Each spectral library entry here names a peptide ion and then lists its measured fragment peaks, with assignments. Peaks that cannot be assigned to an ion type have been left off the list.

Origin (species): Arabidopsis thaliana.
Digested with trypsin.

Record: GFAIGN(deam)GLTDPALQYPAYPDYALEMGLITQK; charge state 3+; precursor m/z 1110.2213
141.101 5 int PA-CO
169.096 14 int PA
177.101 4 a2
205.096 8 b2
213.086 5 int DP
230.112 3 int TQ
261.121 3 int YP
276.132 14 b3
332.158 15 int YPA
376.148 7 int YPD
376.217 14 y3
389.218 3 b4
410.238 7 int PALQ
447.184 6 int AYPD
489.301 6 y4
560.268 4 int PDYAL
573.301 6 int PALQY
602.385 3 y5
659.407 12 y6
689.312 7 int PDYALE
731.370 3 b8
739.878 11 y13^2
790.447 13 y7
821.408 11 y14^2
832.413 3 b9
905.452 19 y16^2
919.486 14 y8
947.441 9 b10
986.983 9 y17^2
1032.571 14 y9
1097.526 4 b12-H2O
1115.530 16 b12
1228.613 10 b13
1266.664 10 y11
1338.663 4 b14-H2O
1356.672 20 b14
1381.694 5 y12
1460.731 5 y13-H2O
1478.748 100 y13
1519.735 20 b15
1641.803 12 y14
1687.824 7 b17
1712.841 6 y15
1809.900 47 y16
1850.876 8 b18
Confidence in the match: fairly high

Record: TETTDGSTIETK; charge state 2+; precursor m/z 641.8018
147.112 11 y1
203.102 79 a2
213.087 3 b2-H2O
231.097 58 b2
248.159 25 y2
274.103 3 int TDG
314.134 9 b3-H2O
318.129 2 int TTD
332.143 9 b3
359.191 13 y3-H2O
377.202 11 y3
490.286 5 y4
591.332 6 y5
632.796 7 precursor-H2O^2
678.366 4 y6
735.387 36 y7
832.398 3 y8-H2O
850.413 55 y8
951.460 50 y9
1035.490 4 y10-NH3
1052.505 100 y10
Confidence in the match: high